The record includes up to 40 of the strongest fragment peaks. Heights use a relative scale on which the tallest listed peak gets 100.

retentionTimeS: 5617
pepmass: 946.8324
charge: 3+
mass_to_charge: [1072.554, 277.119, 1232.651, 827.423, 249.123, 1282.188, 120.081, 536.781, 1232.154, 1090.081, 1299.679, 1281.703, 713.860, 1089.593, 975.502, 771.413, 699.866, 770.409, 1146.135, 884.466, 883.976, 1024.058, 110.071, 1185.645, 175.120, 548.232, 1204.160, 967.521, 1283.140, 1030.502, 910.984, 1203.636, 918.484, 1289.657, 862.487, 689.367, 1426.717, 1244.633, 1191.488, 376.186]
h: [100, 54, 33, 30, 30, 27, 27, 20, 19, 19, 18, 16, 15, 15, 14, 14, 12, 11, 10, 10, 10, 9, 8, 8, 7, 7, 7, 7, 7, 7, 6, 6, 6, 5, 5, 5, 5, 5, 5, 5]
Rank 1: FEVGDIMLIRDHINLPGFSGQNPLR (high)
Modifications: none; Explained intensity: 83%; Bonds covered: 17 of 24; Precursor neutral mass: 2837.475 Da; Order taken from the database: F1-E2, R10-D11, S19-L24
Peaks accounted for:
* 1072.55 = y10
* 277.12 = b2
* 1232.65 = y22^2+ isotope
* 827.42 = b14^2+
* 249.12 = a2
* 120.08 = Imm-F
* 536.78 = y10^2+
* 1232.15 = y22^2+
* 1299.68 = y12
* 1281.70 = y23^2+
* 713.86 = b12^2+
* 1089.59 = y19^2+
* 975.50 = y9
* 771.41 = y7
* 770.41 = b13^2+
* 1146.14 = y20^2+
* 883.98 = b15^2+
* 1024.06 = y18^2+
* 110.07 = Imm-H
* 1185.65 = y11
* 175.12 = y1
* 548.23 = b5
* 967.52 = y17^2+
* 910.98 = y16^2+
* 1203.64 = y21^2+
* 918.48 = y8
* 1289.66 = b11
* 1426.72 = b12
* 376.19 = b3

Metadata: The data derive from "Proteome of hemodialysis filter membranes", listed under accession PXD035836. The sample analysed here came from Homo sapiens. Sample conditions: material: hemodialysis membrane eluate; clinical group: end stage renal disease; treatment: hemodialysis; extract: chaotropic buffer elution; time: day 5; method: Orbitrap Exploris 480 with FAIMS. The peptides result from digestion with trypsin. The fragments were produced by HCD.